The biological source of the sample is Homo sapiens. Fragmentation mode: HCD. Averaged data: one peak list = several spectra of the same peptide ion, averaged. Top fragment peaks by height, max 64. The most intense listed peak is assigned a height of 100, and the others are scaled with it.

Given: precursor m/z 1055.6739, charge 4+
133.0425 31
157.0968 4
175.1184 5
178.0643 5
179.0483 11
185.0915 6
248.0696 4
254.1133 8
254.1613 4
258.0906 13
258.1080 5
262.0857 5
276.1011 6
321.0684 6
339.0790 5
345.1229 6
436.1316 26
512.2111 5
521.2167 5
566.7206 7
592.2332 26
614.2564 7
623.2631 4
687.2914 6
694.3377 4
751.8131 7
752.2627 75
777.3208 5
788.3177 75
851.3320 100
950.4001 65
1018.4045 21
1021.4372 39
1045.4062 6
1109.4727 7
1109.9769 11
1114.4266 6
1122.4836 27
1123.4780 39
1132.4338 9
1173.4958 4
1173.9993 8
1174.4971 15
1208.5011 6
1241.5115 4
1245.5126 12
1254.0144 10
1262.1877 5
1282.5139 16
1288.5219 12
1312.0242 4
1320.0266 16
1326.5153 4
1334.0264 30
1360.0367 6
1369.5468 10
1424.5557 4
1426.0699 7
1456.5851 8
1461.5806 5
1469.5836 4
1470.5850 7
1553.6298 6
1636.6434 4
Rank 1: RPVC[+57.0215]C[+57.0215]DPC[+57.0215]SLQEGC[+57.0215]C[+57.0215]RPITC[+57.0215]C[+57.0215]PSSC[+57.0215]TAVVC[+57.0215]RPC[+57.0215]C[+57.0215]
Estimated probability: 0.99
Matched intensity: 86%
Residues the ladder does not order: R1-P2, V3-D6, P7-C8, G13-R16, P17-I18
Peak annotations: 179.0483 = y_1, 339.0790 = y_2, 436.1316 = y_3, 592.2332 = y_4, 752.2627 = y_5, 851.3320 = y_6, 950.4001 = y_7, 1021.4372 = y_8, 1122.4836 = y_9, 1282.5139 = y_10, 1369.5468 = y_11, 1456.5851 = y_12, 1553.6298 = y_13, 777.3208 = y_13 2+, 254.1613 = b_2, 788.3177 = b_6, 1045.4062 = b_8, 1132.4338 = b_9, 566.7206 = b_9 2+, 1245.5126 = b_10, 623.2631 = b_10 2+, 687.2914 = b_11 2+, 751.8131 = b_12 2+, 1018.4045 = b_16 2+, 1123.4780 = b_18 2+, 1173.9993 = b_19 2+, 1254.0144 = b_20 2+, 1334.0264 = b_21 2+, 1426.0699 = b_23 2+, 1469.5836 = b_24 2+, 1262.1877 = b_31 3+, 321.0684 = y_2-H2O, 1114.4266 = b_9-H2O, 614.2564 = b_10-H2O 2+, 157.0968 = PS-CO internal, 185.0915 = PS internal, 248.0696 = C[+57.0215]S internal, 258.0906 = PC[+57.0215] internal, 258.1080 = QE internal, 262.0857 = TC[+57.0215] internal, 345.1229 = PC[+57.0215]S internal, 133.0425 = immonium C(cam), 1174.4971 = b_19 2+ isotope